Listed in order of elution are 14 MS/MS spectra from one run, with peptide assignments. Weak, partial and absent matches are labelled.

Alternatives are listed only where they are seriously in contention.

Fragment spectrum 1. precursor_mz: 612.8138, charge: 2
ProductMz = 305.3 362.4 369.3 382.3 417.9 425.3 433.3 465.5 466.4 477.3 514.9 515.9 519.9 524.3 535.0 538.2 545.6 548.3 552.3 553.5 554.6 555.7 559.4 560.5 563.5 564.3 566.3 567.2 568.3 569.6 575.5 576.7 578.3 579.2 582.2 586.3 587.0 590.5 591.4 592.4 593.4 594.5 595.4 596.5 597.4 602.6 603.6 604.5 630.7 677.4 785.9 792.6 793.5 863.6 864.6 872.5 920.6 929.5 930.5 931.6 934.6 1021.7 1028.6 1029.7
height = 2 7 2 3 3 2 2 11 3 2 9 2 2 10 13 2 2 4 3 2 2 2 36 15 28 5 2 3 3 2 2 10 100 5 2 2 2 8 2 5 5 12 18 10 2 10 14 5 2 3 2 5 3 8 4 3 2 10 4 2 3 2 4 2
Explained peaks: nothing assigned
Best candidate: no confident match

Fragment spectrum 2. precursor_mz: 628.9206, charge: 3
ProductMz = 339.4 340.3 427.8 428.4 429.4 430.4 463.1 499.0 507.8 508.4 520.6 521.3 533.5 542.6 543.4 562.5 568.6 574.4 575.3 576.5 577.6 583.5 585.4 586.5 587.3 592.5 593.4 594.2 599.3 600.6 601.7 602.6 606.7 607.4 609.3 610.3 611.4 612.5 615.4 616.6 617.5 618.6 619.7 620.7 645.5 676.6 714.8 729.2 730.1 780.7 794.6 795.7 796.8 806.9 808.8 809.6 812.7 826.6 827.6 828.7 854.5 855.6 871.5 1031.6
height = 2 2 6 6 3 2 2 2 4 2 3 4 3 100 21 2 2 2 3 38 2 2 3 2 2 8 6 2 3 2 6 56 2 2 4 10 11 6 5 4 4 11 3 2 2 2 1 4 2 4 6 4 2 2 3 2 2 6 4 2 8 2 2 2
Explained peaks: 585.4 = y4, 610.3 = y15+++, 808.8 = y13++, 854.5 = y7, 855.6 = y7 13C, 871.5 = b8
Best candidate: GPNC(cam)SEPEC(cam)PGN(deam)C(cam)HLR (50%)

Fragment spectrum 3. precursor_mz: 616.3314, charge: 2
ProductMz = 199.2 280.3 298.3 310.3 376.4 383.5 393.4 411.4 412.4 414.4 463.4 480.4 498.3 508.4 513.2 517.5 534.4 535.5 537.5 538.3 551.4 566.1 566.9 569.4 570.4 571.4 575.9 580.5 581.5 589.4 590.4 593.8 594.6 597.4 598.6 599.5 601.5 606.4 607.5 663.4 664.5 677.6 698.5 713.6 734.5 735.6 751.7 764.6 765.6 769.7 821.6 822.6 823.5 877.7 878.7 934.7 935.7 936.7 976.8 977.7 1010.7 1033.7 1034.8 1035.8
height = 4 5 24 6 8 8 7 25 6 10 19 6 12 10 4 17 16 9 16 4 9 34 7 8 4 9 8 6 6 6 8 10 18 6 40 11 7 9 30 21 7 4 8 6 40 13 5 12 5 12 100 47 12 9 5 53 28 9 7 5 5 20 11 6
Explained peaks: nothing assigned
Best candidate: unassigned

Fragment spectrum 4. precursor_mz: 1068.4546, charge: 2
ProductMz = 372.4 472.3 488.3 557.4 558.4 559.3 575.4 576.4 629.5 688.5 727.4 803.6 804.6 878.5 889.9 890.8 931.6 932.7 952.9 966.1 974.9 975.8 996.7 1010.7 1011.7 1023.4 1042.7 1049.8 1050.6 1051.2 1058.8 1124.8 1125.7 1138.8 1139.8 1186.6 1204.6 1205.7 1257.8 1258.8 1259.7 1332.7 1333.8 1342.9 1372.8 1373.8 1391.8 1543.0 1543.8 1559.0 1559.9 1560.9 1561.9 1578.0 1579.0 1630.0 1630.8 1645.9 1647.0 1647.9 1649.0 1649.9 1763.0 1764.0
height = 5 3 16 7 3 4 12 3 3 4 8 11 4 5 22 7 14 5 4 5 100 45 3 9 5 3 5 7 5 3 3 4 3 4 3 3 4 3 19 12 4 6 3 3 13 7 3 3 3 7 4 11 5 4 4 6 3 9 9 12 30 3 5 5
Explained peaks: 472.3 = b4-H2O, 488.3 = y4, 557.4 = y5-H2O, 559.3 = b5-H2O, 575.4 = y5, 576.4 = y5 13C, 629.5 = y12++, 688.5 = y6, 803.6 = y7, 804.6 = y7 13C, 878.5 = b8, 931.6 = y9, 932.7 = y9 13C, 1042.7 = y10-NH3, 1186.6 = b11-H2O, 1204.6 = b11, 1205.7 = b11 13C, 1257.8 = y12, 1258.8 = y12 13C, 1332.7 = b13, 1333.8 = b13 13C, 1372.8 = y13, 1373.8 = y13 13C, 1543.0 = b15-H2O, 1559.0 = y15, 1559.9 = y15 13C, 1560.9 = b15, 1561.9 = b15 13C, 1630.0 = b16-H2O, 1645.9 = y16, 1647.0 = y16 13C, 1647.9 = b16
Best candidate: ETC(cam)VSGEDPTQGADLSPDEK as its M+1 isotope (90%)
PTMs: carbamidomethylation on C3
Elemental formula: C85H135N23O39S
Order not shown by the fragments: E1-V4, G6-E7, P9-Q11, G12-A13, P17-K20

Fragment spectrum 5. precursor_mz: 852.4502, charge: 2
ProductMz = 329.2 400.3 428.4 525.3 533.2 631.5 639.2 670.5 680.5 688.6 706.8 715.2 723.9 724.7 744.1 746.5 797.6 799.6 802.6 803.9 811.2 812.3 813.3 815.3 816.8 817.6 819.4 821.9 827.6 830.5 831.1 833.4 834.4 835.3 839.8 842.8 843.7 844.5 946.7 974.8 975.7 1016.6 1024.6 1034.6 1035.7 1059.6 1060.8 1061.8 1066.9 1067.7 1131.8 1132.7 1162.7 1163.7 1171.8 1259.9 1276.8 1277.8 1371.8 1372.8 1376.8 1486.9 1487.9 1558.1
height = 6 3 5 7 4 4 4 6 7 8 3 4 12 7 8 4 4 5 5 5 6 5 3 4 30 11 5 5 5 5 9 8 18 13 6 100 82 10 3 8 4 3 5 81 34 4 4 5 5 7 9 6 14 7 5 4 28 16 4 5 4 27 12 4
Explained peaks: 329.2 = b4, 400.3 = a5, 428.4 = b5, 525.3 = b6-NH3, 533.2 = y5, 670.5 = b7, 680.5 = y6, 688.6 = y12++, 723.9 = y13++, 1016.6 = y9-H2O, 1024.6 = b10, 1034.6 = y9, 1035.7 = y9 13C, 1162.7 = y10, 1163.7 = y10 13C, 1171.8 = b11, 1276.8 = y11, 1277.8 = y11 13C, 1371.8 = b13, 1486.9 = b14, 1487.9 = b14 13C
Best candidate: TGVAVNKPAE(cam)FTVDAK (70%)

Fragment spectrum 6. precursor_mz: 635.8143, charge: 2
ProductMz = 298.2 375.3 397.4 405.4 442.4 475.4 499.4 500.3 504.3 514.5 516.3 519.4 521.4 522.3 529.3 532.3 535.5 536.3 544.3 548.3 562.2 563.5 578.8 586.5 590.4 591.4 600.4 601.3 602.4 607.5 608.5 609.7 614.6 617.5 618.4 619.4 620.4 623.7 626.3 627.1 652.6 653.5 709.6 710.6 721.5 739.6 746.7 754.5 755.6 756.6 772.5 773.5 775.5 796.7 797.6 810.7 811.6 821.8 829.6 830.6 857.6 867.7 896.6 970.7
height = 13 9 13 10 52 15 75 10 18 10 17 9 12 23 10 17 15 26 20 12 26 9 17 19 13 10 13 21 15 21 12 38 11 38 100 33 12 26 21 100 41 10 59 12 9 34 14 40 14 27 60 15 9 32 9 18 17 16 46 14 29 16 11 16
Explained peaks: 442.4 = y4, 504.3 = a5, 532.3 = b5, 601.3 = b6-H2O, 607.5 = y11++, 627.1 = precursor-H2O++, 652.6 = y6, 653.5 = y6 13C, 739.6 = y7, 810.7 = y8, 829.6 = b8, 830.6 = b8 13C, 970.7 = y9
Best candidate: GGE(cam)C(cam)ASPLPGLR (70%)

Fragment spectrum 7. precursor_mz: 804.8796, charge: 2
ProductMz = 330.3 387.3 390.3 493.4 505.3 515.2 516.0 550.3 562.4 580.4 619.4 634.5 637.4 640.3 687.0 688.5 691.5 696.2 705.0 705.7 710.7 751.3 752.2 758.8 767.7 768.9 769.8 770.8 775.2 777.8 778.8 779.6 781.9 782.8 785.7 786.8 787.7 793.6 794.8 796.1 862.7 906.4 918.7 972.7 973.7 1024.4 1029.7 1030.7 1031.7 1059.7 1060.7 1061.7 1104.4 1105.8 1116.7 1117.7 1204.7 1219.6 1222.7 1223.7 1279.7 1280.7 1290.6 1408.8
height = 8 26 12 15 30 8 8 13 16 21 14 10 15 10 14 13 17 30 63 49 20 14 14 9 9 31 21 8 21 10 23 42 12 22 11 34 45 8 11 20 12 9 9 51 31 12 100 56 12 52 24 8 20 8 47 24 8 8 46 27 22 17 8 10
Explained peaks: nothing assigned
Best candidate: unidentified

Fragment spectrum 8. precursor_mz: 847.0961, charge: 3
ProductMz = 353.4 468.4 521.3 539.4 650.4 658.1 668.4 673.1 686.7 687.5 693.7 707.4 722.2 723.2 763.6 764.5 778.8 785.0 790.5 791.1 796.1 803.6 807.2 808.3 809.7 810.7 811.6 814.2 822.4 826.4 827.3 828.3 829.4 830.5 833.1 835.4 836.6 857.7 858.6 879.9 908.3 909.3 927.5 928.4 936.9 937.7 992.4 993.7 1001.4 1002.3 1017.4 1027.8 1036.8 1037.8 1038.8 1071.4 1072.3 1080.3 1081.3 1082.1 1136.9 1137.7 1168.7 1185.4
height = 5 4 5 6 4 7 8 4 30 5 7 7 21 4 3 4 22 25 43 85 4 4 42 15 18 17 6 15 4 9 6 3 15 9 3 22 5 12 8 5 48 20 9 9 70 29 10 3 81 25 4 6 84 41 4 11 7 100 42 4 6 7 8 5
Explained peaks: 468.4 = b5, 521.3 = b6-H2O, 539.4 = b6, 650.4 = b7-H2O, 668.4 = b7, 686.7 = y12++, 707.4 = b8-H2O, 722.2 = y13++, 778.8 = y14++, 790.5 = y23+++, 807.2 = y15++, 809.7 = y24+++, 826.4 = b9, 827.3 = b9 13C, 857.7 = y16++, 908.3 = y17++, 927.5 = b10, 936.9 = y18++, 1001.4 = y19++, 1036.8 = y20++, 1080.3 = y21++, 1168.7 = b13
Best candidate: LGPLSAEGTTGLAPAGQTSEE(cam)SRPR (35%); else LGPLSAEGTTGLAPAGQTSE(cam)ESRPR (35%)

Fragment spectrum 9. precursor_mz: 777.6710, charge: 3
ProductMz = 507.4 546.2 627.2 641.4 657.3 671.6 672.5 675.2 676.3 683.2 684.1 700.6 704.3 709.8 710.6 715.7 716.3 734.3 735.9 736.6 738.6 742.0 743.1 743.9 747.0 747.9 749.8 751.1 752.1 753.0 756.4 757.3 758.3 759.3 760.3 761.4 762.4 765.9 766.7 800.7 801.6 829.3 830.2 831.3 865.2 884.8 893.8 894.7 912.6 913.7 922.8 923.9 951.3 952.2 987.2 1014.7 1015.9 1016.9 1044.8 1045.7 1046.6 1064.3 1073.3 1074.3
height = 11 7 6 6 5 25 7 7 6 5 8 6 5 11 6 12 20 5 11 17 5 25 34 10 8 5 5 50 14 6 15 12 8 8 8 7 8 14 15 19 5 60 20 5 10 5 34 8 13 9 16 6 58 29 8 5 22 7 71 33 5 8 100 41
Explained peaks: nothing assigned
Best candidate: no reliable match

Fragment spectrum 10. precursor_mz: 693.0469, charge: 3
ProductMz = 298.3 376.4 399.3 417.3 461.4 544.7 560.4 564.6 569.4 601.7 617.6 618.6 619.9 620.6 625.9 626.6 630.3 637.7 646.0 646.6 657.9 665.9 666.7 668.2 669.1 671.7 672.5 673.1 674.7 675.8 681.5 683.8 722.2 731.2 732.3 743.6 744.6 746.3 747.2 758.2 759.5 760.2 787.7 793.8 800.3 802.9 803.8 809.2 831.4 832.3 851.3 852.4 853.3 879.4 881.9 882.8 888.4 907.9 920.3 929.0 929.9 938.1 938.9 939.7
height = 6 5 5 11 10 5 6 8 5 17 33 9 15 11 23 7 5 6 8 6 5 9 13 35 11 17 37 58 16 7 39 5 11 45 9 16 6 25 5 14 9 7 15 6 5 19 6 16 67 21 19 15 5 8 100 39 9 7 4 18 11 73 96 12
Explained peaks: nothing assigned
Best candidate: unknown

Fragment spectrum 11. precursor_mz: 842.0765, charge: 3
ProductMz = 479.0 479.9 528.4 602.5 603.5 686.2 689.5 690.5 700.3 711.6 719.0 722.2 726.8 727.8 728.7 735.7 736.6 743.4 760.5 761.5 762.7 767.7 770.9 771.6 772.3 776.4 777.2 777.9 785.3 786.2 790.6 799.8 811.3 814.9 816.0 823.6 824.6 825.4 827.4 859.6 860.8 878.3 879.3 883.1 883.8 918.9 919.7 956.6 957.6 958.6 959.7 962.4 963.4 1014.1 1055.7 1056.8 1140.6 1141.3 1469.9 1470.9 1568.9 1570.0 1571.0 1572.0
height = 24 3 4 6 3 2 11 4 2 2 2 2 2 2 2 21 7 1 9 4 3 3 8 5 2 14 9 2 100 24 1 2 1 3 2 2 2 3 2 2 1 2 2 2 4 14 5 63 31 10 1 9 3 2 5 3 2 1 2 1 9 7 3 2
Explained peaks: 479.0 = y10++, 528.4 = y11++, 602.5 = y6, 603.5 = y6 13C, 689.5 = y7, 690.5 = y7 13C, 735.7 = b12++, 760.5 = y8, 761.5 = y8 13C, 776.4 = b13-H2O++ or b13-NH3++, 785.3 = b13++, 824.6 = b14-H2O++, 859.6 = y9, 860.8 = y9 13C, 918.9 = b16++, 956.6 = y10, 957.6 = y10 13C, 962.4 = b17++, 1055.7 = y11, 1056.8 = y11 13C, 1568.9 = b13, 1570.0 = b13 13C
Best candidate: (cam)-FNEEHIPDSPFVVPVASPSGDAR (10%); else FNEEH(cam)IPDSPFVVPVASPSGDAR (10%); else FNEE(cam)HIPDSPFVVPVASPSGDAR (5%); else FNE(cam)EHIPDSPFVVPVASPSGDAR (5%)

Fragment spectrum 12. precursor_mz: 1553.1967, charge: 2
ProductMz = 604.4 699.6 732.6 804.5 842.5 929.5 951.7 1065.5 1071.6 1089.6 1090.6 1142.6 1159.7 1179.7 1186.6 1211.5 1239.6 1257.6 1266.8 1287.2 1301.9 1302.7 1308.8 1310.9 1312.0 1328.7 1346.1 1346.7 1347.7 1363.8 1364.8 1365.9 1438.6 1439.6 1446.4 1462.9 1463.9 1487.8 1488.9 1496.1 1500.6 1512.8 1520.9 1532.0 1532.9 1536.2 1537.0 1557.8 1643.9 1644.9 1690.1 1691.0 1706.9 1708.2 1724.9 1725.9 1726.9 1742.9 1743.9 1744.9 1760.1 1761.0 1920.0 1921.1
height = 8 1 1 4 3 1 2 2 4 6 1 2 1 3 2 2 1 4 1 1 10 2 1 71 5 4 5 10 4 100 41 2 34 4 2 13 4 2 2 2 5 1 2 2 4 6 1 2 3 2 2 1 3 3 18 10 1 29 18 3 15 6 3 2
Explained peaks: 604.4 = y5, 804.5 = y7, 842.5 = b8, 929.5 = b9, 1071.6 = b10-H2O, 1089.6 = b10, 1090.6 = b10 13C, 1179.7 = y10, 1186.6 = b11, 1266.8 = y11, 1301.9 = y23-H2O++, 1310.9 = y23++, 1328.7 = b12-H2O, 1346.7 = b12, 1347.7 = b12 13C, 1363.8 = y12, 1364.8 = y12 13C, 1438.6 = y26++, 1462.9 = y13, 1463.9 = y13 13C, 1496.1 = y27++, 1532.0 = y14-H2O, 1532.9 = y14-NH3, 1643.9 = b15, 1644.9 = b15 13C, 1724.9 = b16-H2O, 1725.9 = b16-H2O 13C, 1742.9 = b16, 1743.9 = b16 13C, 1760.1 = y16, 1761.0 = y16 13C, 1920.0 = y17, 1921.1 = y17 13C
Best candidate: DDPSAPC(cam)VSC(cam)PC(cam)PLSVPSNNFAEGC(cam)VLR (90%)
PTMs: carbamidomethylation on C7, carbamidomethylation on C10, carbamidomethylation on C12 and carbamidomethylation on C25
Elemental formula: C128H201N37O45S4
Order not shown by the fragments: P3-A5, P6-V8, P13-S15, N19-F21, A22-E23, G24-R28

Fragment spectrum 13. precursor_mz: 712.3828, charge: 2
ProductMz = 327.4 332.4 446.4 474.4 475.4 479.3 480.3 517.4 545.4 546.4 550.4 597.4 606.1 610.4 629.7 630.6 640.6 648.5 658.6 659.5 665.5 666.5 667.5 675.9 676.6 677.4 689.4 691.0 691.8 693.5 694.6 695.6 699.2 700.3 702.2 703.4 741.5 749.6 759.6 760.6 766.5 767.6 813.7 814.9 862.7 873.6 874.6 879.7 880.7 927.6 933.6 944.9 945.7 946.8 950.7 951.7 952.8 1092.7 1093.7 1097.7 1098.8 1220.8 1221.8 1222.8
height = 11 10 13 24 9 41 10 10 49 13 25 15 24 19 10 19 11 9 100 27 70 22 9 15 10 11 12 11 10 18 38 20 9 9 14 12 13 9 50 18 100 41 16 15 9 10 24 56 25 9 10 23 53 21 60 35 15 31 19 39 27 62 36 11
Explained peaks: nothing assigned
Best candidate: not identified

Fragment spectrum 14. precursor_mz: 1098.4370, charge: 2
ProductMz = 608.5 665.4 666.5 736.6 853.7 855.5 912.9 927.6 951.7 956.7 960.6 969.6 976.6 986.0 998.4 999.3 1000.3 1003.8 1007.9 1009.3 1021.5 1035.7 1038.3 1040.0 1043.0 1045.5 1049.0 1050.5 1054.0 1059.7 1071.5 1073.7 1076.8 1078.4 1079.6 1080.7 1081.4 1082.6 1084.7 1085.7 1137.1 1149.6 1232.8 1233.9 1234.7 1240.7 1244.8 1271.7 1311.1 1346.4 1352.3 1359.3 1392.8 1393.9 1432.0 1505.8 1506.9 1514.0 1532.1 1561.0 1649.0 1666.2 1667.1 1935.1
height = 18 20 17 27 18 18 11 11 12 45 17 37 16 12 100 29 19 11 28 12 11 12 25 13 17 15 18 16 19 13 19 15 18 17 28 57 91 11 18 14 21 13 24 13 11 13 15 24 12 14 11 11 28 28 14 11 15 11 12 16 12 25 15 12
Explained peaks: 608.5 = y5, 665.4 = y6, 736.6 = y7, 956.7 = y9, 1232.8 = y11, 1233.9 = y11 13C, 1240.7 = b10, 1392.8 = y12, 1393.9 = y12 13C, 1505.8 = y13, 1935.1 = b17
Best candidate: C(cam)VN(deam)GVC(cam)IC(cam)FEGYAGADC(cam)SR (90%)
PTMs: carbamidomethylation on C1, deamidation on N3, carbamidomethylation on C6, carbamidomethylation on C8 and carbamidomethylation on C17
Elemental formula: C88H134N26O32S4
Order not shown by the fragments: C1-C6, F9-E10, G11-Y12, A15-C17, S18-R19

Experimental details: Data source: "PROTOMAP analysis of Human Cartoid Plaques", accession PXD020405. Sample species: Homo sapiens. The sample: material: carotid atherosclerotic plaque tissue; clinical group: carotid atherosclerosis; method: SDS-PAGE in-gel tryptic digest, label-free LC-MS/MS; fraction: gel band 1. Cleaved with trypsin. The experiment used CID for fragmentation. Expect fragment mass errors of up to 0.5 m/z.